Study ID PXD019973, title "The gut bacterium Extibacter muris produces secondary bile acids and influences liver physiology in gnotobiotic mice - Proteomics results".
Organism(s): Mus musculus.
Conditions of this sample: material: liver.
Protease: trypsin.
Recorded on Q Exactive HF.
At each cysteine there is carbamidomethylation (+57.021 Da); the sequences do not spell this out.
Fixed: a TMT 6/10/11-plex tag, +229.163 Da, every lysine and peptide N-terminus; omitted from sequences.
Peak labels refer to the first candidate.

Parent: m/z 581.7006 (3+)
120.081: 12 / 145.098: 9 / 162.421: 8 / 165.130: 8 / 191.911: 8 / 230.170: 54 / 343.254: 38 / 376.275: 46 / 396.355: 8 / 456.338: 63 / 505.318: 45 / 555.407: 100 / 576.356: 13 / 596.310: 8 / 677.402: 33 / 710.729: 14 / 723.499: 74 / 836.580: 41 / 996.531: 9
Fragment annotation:
m/z 230.17: cleaved tag
m/z 343.25: b1+
m/z 376.28: y1+
m/z 456.34: b2+
m/z 505.32: y2+
m/z 555.41: b3+
m/z 576.36: y3+
m/z 677.40: y4+
m/z 723.50: b5+
m/z 836.58: b6+
First choice: ILVPALMVTAEK (almost certain, 99%)
Chemical formula: C75[13C]8H145N15[15N]2O20S | Precursor error: +1.0 ppm | Intensity explained: 86% | Bonds covered: 9 of 11 | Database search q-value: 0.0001 | Source protein: Bifunctional epoxide hydrolase 2 (Ephx2, P34914) | Species: Mus musculus | Observed mass: 1742.080 Da